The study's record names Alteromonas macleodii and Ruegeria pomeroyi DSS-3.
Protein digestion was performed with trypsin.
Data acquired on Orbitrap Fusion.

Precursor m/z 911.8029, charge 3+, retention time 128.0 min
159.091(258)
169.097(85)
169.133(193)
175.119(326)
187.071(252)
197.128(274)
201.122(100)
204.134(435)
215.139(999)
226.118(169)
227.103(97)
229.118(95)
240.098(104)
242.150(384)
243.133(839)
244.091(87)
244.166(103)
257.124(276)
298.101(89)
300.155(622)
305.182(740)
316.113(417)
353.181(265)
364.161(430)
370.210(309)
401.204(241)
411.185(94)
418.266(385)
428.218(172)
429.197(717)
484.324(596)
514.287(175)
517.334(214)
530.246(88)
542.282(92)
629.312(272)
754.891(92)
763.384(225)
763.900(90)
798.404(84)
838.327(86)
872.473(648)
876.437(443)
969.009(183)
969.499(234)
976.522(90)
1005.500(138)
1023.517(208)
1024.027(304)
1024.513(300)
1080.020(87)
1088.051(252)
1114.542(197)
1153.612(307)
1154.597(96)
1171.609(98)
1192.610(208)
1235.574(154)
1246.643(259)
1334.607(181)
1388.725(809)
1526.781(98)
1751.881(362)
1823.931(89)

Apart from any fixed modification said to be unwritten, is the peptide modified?
No modification to report.

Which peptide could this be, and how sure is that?
IEGEIQQLAPEHPVTEMWQVITGK
Match probability: 0.99
Alternative assignments: nothing close

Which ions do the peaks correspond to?
204.134 is y2+, 305.182 is y3+, 418.266 is y4+, 517.334 is y5+, 1192.610 is y10+, 1388.725 is y12+, 1751.881 is y15+, 876.437 is y15++, 243.133 is b2+, 300.155 is b3+, 429.197 is b4+, 542.282 is b5+, 798.404 is b7+, 201.122 is y4-NH3++, 754.891 is y13-NH3++, 1023.517 is y18-H2O++, 1024.027 is y18-NH3++, 1088.051 is y19-NH3++, 411.185 is b4-H2O+, 215.139 is a2+, 401.204 is a4+, 514.287 is a5+, 169.097 is int(AP), 169.133 is int(PV-CO), 187.071 is int(EG), 197.128 is int(PV), 227.103 is int(PE), 242.150 is int(IQ), 257.124 is int(QQ), 298.101 is int(EGE-H2O), 316.113 is int(EGE), 364.161 is int(PEH), 370.210 is int(IQQ), 159.091 is imm(W)

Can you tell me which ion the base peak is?
Ion: a2+. m/z: 215.139. Corresponds to the first 2 residues (IE), charge 1+, minus CO.

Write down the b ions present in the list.
b2, b3, b4, b5 and b7.

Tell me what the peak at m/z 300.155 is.
That peak, m/z 300.155, is b3+: the first 3 residues (IEG), charge 1+.